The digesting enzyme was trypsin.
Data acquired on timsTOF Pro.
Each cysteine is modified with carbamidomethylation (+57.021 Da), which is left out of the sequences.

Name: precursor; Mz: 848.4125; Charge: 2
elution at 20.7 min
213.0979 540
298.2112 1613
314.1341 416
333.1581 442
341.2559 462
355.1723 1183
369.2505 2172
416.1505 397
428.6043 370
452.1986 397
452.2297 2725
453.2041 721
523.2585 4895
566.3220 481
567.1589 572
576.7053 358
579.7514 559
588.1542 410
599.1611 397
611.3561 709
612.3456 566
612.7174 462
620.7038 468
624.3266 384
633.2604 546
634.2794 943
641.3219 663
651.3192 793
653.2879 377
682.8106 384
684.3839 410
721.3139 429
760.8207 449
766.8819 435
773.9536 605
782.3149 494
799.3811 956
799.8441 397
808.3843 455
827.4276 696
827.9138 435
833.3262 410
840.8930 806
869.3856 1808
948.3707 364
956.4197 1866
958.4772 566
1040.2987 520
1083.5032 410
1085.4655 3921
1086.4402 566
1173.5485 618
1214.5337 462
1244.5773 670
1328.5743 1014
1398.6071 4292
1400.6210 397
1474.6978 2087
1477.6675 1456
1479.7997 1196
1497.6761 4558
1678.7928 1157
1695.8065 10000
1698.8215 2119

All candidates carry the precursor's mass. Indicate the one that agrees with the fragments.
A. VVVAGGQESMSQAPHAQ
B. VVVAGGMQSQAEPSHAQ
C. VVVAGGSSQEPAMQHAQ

Option A: VVVAGGQESMSQAPHAQ.

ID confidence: secure, 99%
Identified fragments:
355.1723,y3
452.2297,y4
523.2585,y5
651.3192,y6
869.3856,y8
956.4197,y9
1085.4655,y10
1398.6071,y14
1497.6761,y15
298.2112,b3
369.2505,b4
611.3561,b7
827.4276,b9
958.4772,b10
1173.5485,b12
1244.5773,b13
721.3139,y7-NH3
341.2559,a4
1695.8065,precursor